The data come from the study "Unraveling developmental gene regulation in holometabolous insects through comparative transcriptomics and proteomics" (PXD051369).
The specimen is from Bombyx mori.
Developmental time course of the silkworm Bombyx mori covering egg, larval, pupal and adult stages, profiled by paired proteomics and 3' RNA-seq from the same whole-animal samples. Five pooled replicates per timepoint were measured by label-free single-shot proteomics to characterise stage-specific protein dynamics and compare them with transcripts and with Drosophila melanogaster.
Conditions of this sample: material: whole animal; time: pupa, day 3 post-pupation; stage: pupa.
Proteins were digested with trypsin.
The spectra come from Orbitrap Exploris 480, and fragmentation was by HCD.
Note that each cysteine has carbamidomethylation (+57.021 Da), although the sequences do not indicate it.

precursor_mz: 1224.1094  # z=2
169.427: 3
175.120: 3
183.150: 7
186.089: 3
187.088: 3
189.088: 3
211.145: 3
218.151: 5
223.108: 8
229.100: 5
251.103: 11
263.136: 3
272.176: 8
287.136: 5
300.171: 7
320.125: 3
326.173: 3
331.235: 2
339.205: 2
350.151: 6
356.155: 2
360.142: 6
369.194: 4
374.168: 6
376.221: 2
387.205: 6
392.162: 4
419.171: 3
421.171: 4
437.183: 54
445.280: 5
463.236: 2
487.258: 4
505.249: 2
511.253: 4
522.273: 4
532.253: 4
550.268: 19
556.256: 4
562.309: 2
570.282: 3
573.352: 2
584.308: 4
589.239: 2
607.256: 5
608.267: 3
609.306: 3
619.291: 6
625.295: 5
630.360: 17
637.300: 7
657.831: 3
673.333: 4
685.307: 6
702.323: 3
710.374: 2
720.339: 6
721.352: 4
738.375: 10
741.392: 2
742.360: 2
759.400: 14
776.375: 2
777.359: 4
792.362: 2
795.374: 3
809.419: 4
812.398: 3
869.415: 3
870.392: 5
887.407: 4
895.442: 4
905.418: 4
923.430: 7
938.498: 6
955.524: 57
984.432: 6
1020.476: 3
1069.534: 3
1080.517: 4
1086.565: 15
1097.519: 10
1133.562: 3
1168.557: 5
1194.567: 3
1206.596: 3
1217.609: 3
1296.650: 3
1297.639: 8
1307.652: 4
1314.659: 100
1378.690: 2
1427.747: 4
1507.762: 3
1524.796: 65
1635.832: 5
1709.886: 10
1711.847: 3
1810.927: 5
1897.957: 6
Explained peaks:
* 218.15 = y2 +AK
* 331.24 = y3 +I
* 445.28 = y4 +N
* 630.36 = y6 +GQ
* 759.40 = y7 +E
* 955.52 = y9 +PV
* 1086.57 = y10 +M
* 1217.61 = y11 +M
* 609.31 = y11 2+
* 1314.66 = y12 +P
* 657.83 = y12 2+
* 1427.75 = y13 +I
* 1524.80 = y14 +P
* 1709.89 = y16 +GQ
* 1810.93 = y17 +T
* 1897.96 = y18 +S
* 251.10 = b2 +SY
* 437.18 = b3 +W
* 550.27 = b4 +L
* 637.30 = b5 +S
* 795.37 = b7 +TG
* 923.43 = b8 +Q
* 1020.48 = b9 +P
* 1133.56 = b10 +I
* 741.39 = y7-H2O
* 938.50 = y9-NH3
* 1069.53 = y10-NH3
* 1296.65 = y12-H2O
* 1297.64 = y12-NH3
* 1507.76 = y14-NH3
* 1635.83 = y15-NH3
* 419.17 = b3-H2O
* 532.25 = b4-H2O
* 619.29 = b5-H2O
* 720.34 = b6-H2O
* 777.36 = b7-H2O
* 905.42 = b8-H2O
* 223.11 = a2
* 522.27 = a4
* 183.15 = internal PI-CO
* 186.09 = internal GQ
* 189.09 = internal ST
* 211.15 = internal PI
* 229.10 = internal PM
* 272.18 = internal WL-CO
* 287.14 = internal TGQ
* 300.17 = internal WL
* 326.17 = internal PVE
* 339.21 = internal QPI
* 350.15 = internal YW
* 360.14 = internal PMM
* 369.19 = internal WLS-H2O
* 374.17 = internal STGQ
* 387.21 = internal WLS
* 463.24 = internal YWL
* 511.25 = internal PVEGQ
* 570.28 = internal PIPMM
* 625.30 = internal PVEGQN
* 685.31 = internal PMMPVE
Likeliest peptide: SYWLSTGQPIPMMPVEGQNIAK (near certain)
Modifications: none
Calculated monoisotopic mass: 2446.2025 Da
Matched intensity: 80%
Protein: Collagen IV NC1 domain-containing protein (692625, A0A8R2M9X2)
Protein positions: 1664-1685
Residues whose order the peaks leave open: S1-Y2, P14-V15, G17-Q18, A21-K22